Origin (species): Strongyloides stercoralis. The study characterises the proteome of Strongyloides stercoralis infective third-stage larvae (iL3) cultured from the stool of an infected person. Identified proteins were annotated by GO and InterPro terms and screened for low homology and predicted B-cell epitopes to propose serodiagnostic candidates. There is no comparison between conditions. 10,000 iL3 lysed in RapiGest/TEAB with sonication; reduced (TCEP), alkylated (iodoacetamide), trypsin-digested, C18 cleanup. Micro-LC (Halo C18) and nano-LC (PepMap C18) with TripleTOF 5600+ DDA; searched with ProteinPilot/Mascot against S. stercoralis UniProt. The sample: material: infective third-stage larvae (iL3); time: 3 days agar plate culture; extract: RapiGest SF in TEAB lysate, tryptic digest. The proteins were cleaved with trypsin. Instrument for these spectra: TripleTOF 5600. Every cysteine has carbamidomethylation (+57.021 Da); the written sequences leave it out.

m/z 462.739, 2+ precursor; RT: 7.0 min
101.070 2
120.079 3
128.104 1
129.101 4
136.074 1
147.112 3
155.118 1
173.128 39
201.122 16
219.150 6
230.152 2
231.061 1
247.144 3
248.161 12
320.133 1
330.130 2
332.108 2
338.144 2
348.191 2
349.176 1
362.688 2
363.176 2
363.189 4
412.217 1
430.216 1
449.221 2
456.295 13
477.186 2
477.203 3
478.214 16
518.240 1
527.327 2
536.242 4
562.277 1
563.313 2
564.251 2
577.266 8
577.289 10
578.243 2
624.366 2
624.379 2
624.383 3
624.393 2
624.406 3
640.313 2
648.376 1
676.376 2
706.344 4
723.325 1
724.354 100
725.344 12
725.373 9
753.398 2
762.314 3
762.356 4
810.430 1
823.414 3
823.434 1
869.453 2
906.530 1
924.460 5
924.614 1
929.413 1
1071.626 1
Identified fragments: [(120.079, "imm. F"), (129.101, "y1-H2O"), (147.112, "y1"), (173.128, "a2"), (201.122, "b2"), (219.150, "VF-CO internal"), (230.152, "y2-H2O"), (231.061, "DD internal"), (247.144, "VF internal"), (248.161, "y2"), (330.130, "VDD internal"), (332.108, "DDT internal"), (348.191, "b3"), (363.189, "y3"), (412.217, "y7++"), (478.214, "y4"), (562.277, "b5"), (577.289, "y5"), (706.344, "y6-H2O"), (724.354, "y6"), (823.414, "y7")]
Ranked matches:
1. TVFVDDTK, near certain
Formula: C41H65N9O15
Share of listed intensity explained: 67%
Observed mass: 923.463 Da
Order not shown by the fragments: none